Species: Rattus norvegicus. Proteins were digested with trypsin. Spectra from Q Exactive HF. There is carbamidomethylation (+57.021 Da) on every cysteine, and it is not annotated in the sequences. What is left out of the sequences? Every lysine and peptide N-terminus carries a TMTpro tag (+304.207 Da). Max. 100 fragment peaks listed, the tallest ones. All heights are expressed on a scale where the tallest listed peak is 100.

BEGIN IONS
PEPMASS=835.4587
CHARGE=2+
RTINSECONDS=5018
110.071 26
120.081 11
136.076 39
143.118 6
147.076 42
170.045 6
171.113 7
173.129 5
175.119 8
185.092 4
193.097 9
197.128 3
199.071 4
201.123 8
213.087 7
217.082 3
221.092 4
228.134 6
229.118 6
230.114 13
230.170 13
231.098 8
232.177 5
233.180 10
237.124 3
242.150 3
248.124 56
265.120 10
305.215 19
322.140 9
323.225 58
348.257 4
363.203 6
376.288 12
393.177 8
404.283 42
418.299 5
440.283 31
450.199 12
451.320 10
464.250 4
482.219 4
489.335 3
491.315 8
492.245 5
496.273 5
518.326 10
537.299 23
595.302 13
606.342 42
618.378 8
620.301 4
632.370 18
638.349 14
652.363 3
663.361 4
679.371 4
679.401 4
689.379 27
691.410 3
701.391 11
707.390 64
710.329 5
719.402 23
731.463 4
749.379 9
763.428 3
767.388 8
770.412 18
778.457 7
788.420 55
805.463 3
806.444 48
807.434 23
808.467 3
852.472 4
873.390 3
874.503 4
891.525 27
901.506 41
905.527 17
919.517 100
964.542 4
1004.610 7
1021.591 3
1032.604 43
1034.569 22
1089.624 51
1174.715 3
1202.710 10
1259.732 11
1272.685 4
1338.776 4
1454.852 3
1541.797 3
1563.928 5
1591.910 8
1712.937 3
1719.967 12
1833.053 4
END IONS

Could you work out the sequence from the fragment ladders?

The precursor is at m/z 835.4587, its charge is 2+, and its neutral mass is 1668.903 Da.

With a proton (1.007) as the starting point, the b ladder from the N-terminus reads:
b1 404.283: +403.276 = V with the terminal +304.21
b2 518.326: +114.043 = N
b3 632.370: +114.044 = N
b4 719.402: +87.032 = S
b6 919.517: +200.115 = perhaps L/I + S, or T + V (order unknown)
b7 1032.604: +113.087 = L/I
b8 1089.624: +57.020 = G
b9 1202.710: +113.086 = L/I
b10 1259.732: +57.022 = G
Mass difference, last b ion to MH+ minus H2O: 392.17 = an unassigned stretch

Sequence with mass gaps: VNNS<gap 200.115>LGLG<gap 392.17>. Read L as L or I.

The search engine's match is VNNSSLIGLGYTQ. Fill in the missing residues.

200.115: SL, 200.116 by calculation
392.17: YTQ, 392.170 by calculation
Peptide mass: 1668.901 Da (calculated).

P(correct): 99%
Fragment matches: immonium Y = 136.08, IG-CO internal = 143.12, y1 = 147.08, IG internal = 171.11, SL-CO internal = 173.13, GY-CO internal = 193.10, SL internal = 201.12, GY internal = 221.09, GLG internal = 228.13, y2-H2O = 230.11, y2-NH3 = 231.10, YT-CO internal = 237.12, y2 = 248.12, YT internal = 265.12, cleaved tag = 305.22, GYT internal = 322.14, a1 = 376.29, y3-H2O = 393.18, b1 = 404.28, y4-H2O = 450.20, b2 = 518.33, y6-H2O = 620.30, b3 = 632.37, a4 = 691.41, b4-H2O = 701.39, b4 = 719.40, b5-H2O = 788.42, a6 = 891.53, b6-H2O = 901.51, b6 = 919.52, a7 = 1004.61, b7 = 1032.60, b8 = 1089.62, a9 = 1174.72, b9 = 1202.71, b10 = 1259.73